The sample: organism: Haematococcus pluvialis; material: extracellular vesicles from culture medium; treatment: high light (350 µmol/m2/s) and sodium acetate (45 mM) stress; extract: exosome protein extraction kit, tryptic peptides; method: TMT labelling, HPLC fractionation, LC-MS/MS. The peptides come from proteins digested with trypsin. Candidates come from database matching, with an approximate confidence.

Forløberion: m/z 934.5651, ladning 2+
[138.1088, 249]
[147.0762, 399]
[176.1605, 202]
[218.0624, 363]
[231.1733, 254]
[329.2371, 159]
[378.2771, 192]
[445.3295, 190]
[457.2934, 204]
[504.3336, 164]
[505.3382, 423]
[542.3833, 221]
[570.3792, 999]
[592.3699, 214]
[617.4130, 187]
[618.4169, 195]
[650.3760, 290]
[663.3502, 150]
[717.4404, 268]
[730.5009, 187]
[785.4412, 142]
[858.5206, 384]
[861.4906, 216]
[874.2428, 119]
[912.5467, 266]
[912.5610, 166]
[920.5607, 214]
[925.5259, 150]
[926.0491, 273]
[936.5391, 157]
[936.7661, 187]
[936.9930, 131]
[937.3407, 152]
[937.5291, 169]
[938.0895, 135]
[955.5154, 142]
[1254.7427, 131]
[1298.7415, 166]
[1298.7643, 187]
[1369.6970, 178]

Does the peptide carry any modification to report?
Yes. What should be reported: a TMT 6/10/11-plex tag on the N-terminus and a TMT 6/10/11-plex tag on K13.

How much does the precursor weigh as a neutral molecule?
It is 1867.116 Da, since (m/z − 1.00728) × 2 gives that value.

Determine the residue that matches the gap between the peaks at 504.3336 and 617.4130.
The match is leucine or isoleucine (L/I): gap 113.0794, residue mass 113.0841.

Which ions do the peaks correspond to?
mz,ion
504.3336,y2
617.4130,y3
730.5009,y4
1298.7415,y10
329.2371,b1
457.2934,b2
570.3792,b3
912.5467,b7
542.3833,a3
926.0491,precursor-17^2

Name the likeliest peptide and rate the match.
(tmt)-VQLPGTSPELLQK(tmt)
Match confidence: very high, 99%
Other contenders: none